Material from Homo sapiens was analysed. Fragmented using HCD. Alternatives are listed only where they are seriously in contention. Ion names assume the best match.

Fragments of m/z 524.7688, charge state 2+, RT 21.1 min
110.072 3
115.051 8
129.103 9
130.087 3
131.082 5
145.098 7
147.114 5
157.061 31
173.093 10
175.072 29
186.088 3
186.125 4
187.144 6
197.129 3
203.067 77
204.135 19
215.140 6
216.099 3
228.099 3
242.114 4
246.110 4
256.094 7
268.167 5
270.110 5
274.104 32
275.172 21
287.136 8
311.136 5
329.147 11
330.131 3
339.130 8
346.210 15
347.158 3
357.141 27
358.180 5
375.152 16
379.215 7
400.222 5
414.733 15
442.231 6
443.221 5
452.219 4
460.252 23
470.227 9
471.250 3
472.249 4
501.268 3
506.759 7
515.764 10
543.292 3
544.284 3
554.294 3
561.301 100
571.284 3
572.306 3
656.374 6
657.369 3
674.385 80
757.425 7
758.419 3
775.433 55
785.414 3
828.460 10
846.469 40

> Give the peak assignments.
y1+ (147.114); y2+ (204.135); y3+ (275.172); y4+ (346.210); y5+ (460.252); y6+ (561.301); y7+ (674.385); y8+ (775.433); y9+ (846.469); b2+ (203.067); b3+ (274.104); b4+ (375.152); y1-H2O+ (129.103); y1-NH3+ (130.087); y2-H2O+ (186.125); y6-H2O+ (543.292); y7-H2O+ (656.374); y8-H2O+ (757.425); y8-H2O++ (379.215); y9-H2O+ (828.460); y9-H2O++ (414.733); y10-H2O++ (472.249); b3-H2O+ (256.094); b4-H2O+ (357.141); b5-H2O+ (470.227); a2+ (175.072); a3+ (246.110); a4+ (347.158); precursor-H2O++ (515.764); int(AT-CO) (145.098); int(AT) (173.093); int(NA) (186.088); int(TL-CO) (187.144); int(TL-H2O) (197.129); int(TL) (215.140); int(TN) (216.099); int(TNA) (287.136); int(LTNA) (400.222)

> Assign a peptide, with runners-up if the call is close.
SN[Deamidated]ATLTNAAGK (confident)

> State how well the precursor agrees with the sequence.
The error is +3.2 ppm relative to the theoretical m/z of 524.7671.

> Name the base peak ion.
The signal at m/z 561.301 is annotated y6+: the last 6 residues (TNAAGK), charge 1+.

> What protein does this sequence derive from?
Protocadherin gamma-A1 (PCDHGA1, Q9Y5H4), residues 899 to 909; number of other genes with the same peptide: 21.